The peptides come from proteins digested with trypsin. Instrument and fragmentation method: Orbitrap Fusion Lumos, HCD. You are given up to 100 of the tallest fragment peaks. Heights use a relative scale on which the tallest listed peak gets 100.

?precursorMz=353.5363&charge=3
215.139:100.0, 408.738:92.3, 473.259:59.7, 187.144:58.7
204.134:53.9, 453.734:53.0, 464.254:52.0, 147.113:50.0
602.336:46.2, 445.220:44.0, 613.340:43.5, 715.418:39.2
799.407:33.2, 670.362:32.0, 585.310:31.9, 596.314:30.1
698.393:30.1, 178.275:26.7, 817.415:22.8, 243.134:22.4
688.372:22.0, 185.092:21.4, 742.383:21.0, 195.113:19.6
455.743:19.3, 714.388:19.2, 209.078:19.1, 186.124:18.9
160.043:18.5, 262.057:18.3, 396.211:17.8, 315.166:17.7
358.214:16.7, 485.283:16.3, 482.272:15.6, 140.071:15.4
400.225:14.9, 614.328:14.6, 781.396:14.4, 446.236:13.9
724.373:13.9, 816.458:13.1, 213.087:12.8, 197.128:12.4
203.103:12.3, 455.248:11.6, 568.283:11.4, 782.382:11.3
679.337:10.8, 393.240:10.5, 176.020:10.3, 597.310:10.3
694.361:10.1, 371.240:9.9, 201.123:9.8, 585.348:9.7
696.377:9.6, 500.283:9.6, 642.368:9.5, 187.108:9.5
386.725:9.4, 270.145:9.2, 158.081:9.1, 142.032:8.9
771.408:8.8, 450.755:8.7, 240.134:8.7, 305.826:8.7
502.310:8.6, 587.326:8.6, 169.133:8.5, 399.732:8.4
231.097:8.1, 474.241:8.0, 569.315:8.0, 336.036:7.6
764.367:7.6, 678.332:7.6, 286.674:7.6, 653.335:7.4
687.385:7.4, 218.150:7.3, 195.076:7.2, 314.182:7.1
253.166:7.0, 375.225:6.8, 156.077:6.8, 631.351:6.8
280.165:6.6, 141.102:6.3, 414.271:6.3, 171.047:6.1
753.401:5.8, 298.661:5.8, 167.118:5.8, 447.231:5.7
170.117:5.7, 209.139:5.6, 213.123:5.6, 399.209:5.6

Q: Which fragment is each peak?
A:
147.113	y1 +K
204.134	y2 +G
446.236	y4 +NQ
602.336	y5 +R
715.418	y6 +L
358.214	y6^2
408.738	y7^2 +T
473.259	y8^2 +E
243.134	b2 +LE
186.124	y2-H2O
187.108	y2-NH3
314.182	y3-H2O
315.166	y3-NH3
585.310	y5-NH3
698.393	y6-NH3
399.732	y7-H2O^2
400.225	y7-NH3^2
464.254	y8-H2O^2
215.139	a2
371.240	internal TLR
399.209	internal RNQ
485.283	internal TLRN
500.283	internal ETLR

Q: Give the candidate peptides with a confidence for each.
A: LETLRNQGK
Probability: 0.99
Also possible: none in contention

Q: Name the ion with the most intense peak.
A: The peak at m/z 215.139 is assigned to a2, which represents the first 2 residues (LE), charge 1+, minus CO.

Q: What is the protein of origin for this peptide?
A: DnaJ homolog subfamily C member 10 (DNAJC10, Q8IXB1, Homo sapiens), residues 779 to 787.

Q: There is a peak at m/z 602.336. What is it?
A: Identity of m/z 602.336: y5 - the last 5 residues (RNQGK), charge 1+.

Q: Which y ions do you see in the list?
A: y1, y2, y4, y5, y6, y7 and y8.